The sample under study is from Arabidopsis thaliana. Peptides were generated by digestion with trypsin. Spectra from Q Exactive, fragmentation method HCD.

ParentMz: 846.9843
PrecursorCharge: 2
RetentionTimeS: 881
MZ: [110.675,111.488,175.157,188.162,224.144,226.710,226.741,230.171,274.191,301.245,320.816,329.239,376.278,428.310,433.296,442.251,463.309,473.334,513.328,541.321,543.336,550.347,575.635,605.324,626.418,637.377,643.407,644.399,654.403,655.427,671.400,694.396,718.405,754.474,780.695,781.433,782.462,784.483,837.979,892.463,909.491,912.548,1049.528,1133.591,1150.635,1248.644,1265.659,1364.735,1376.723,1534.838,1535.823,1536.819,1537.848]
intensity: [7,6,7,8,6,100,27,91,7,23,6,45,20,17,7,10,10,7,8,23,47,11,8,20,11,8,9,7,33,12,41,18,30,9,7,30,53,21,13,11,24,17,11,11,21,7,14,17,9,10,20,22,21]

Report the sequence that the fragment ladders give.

The 2+ precursor ion, m/z 846.9843, has neutral mass 1691.954 Da.

y series from the C-terminal end, starting value H2O + H+ (19.018):
y1 376.278: +357.260 = K(+229.16)
y2 463.309: +87.031 = S
y3 550.347: +87.038 = S
y4 637.377: +87.030 = S
y5 694.396: +57.019 = G
y6 781.433: +87.037 = S
y7 909.491: +128.058 = Q
y9 1150.635: +241.144 = a gap, perhaps L/I + Q
y10 1265.659: +115.024 = D
y11 1364.735: +99.076 = V
From the last y ion to the whole peptide (MH+): 328.23 = V with the terminal +229.16

The b series goes from the N-terminus, and its starting value is a proton (1.007):
b1 329.239: +328.232 = V with the terminal +229.16
b2 428.310: +99.071 = V
b3 543.336: +115.026 = D
b4 671.400: +128.064 = Q
b5 784.483: +113.083 = L/I
b6 912.548: +128.065 = Q

Match: [+229.1629]-VVDQLQSGSSSK[+229.1629], calculated mass 1691.946 Da. Telling L from I takes more than these masses.

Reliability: 0.99
Annotation: tag ion = 230.171 | a1 = 301.245 | b1 = 329.239 | y1 = 376.278 | b2 = 428.310 | y2 = 463.309 | b3 = 543.336 | y3 = 550.347 | y4 = 637.377 | a4 = 643.407 | b4 = 671.400 | y5 = 694.396 | y6 = 781.433 | b5 = 784.483 | precursor-H2O²⁺ = 837.979 | y7-NH3 = 892.463 | y7 = 909.491 | b6 = 912.548 | y9 = 1150.635 | y10-NH3 = 1248.644 | y10 = 1265.659 | y11 = 1364.735